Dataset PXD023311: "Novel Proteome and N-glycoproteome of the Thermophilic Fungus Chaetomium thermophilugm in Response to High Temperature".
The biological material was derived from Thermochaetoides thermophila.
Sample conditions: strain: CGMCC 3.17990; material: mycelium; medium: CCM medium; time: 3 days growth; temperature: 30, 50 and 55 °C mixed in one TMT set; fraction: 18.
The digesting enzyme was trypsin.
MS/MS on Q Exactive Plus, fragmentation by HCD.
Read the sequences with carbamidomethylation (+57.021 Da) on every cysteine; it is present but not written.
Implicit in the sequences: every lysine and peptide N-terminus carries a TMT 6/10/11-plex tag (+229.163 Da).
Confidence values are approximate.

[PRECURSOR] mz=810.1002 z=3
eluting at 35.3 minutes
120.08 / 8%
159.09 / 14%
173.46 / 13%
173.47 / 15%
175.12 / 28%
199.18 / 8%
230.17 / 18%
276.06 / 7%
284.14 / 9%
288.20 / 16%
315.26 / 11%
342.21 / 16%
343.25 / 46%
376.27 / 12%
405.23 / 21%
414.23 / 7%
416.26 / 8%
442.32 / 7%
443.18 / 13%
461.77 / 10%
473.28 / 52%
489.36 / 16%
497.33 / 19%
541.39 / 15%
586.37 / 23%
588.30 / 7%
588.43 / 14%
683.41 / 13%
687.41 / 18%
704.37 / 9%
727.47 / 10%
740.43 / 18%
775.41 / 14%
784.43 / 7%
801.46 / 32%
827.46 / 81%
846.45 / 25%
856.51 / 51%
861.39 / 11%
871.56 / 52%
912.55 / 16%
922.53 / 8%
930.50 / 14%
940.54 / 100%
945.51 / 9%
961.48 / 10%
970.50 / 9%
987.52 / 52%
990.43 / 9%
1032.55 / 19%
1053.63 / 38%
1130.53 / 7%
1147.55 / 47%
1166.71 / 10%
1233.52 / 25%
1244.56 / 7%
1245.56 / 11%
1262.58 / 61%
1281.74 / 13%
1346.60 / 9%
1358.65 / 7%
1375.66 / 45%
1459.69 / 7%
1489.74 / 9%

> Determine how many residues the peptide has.
It has 20 residues.

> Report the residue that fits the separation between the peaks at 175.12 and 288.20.
Observed difference: 113.08. Matching residue: leucine or isoleucine (L/I). Residue mass: 113.08.

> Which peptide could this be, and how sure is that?
IPGWGSLILDCGENTLGQLR
Probability correct: 0.99
Close rivals: none close

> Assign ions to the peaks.
y1 175.12 | y2 288.20 | y3 416.26 | y4 473.28 | y5 586.37 | y6 687.41 | y7 801.46 | y8 930.50 | y9 987.52 | y10 1147.55 | y11 1262.58 | y12 1375.66 | b1 343.25 | b3 497.33 | b4 683.41 | b5 740.43 | b6 827.46 | b7 940.54 | b8 1053.63 | b9 1166.71 | b10 1281.74 | y7-NH3 784.43 | y9-NH3 970.50 | y10-NH3 1130.53 | y11-H2O 1244.56 | y11-NH3 1245.56 | b7-H2O 922.53 | a1 315.26 | a7 912.55 | DC internal 276.06 | W immonium 159.09 | intact tag 230.17